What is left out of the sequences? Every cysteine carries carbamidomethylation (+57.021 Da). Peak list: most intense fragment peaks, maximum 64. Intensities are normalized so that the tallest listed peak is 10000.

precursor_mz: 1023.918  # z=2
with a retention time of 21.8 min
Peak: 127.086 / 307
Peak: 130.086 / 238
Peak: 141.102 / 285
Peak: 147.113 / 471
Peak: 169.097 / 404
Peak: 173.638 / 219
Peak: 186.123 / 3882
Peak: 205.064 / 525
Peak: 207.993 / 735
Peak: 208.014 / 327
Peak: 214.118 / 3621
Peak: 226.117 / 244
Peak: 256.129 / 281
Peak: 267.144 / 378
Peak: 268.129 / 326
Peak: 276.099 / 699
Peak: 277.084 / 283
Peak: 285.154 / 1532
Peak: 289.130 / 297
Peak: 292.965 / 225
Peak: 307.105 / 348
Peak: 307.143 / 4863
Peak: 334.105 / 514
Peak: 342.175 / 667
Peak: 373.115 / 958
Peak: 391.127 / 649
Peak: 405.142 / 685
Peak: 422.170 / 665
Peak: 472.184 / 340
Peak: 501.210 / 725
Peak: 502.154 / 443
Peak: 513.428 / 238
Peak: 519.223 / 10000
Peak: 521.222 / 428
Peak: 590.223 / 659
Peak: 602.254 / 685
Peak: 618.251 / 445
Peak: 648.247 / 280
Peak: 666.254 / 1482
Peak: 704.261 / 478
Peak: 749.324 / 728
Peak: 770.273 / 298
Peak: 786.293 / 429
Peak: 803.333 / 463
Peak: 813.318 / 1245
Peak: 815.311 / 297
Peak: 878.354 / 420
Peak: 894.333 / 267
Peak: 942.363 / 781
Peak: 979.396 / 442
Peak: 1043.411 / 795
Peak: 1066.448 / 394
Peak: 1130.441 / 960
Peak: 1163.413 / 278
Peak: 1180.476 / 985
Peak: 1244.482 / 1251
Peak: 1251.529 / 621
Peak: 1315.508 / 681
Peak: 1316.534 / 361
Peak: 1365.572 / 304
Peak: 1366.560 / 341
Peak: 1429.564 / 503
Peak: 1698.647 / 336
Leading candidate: NVAGM[+15.9949]ENANSTEFM[+15.9949]PDCK (confidence 99%)
Formula: C81H127N23O33S3; Calculated mass: 2045.8129 Da; Bonds covered: 15 of 17; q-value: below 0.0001; Precursor neutral mass: 2045.821 Da
Peak annotations: 130.086 [y(1)-NH3] | 147.113 [y(1)] | 186.123 [a(2)] | 205.064 [int. GM[+15.9949]] | 214.118 [b(2)] | 267.144 [b(3)-H2O] | 268.129 [b(3)-NH3] | 276.099 [int. AGM[+15.9949]] | 277.084 [int. M[+15.9949]E] | 285.154 [b(3)] | 289.130 [y(2)-H2O] | 307.143 [y(2)] | 334.105 [int. GM[+15.9949]E] | 342.175 [b(4)] | 373.115 [int. PDC] | 391.127 [int. M[+15.9949]EN] | 405.142 [y(3)-NH3] | 422.170 [y(3)] | 472.184 [b(5)-NH3] | 501.210 [y(4)-H2O] | 519.223 [y(4)] | 602.254 [y(5)-CH4SO] | 618.251 [b(6)] | 648.247 [y(5)-H2O] | 666.254 [y(5)] | 749.324 [y(6)-CH4SO] | 786.293 [b(8)-NH3] | 803.333 [b(8)] | 813.318 [y(6)] | 942.363 [y(7)] | 1043.411 [y(8)] | 1066.448 [y(9)-CH4SO] | 1130.441 [y(9)] | 1244.482 [y(10)] | 1251.529 [y(11)-CH4SO] | 1315.508 [y(11)] | 1365.572 [y(12)-CH4SO] | 1429.564 [y(12)]

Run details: Peptides were generated by digestion with trypsin. Spectra from Q Exactive, fragmentation method HCD.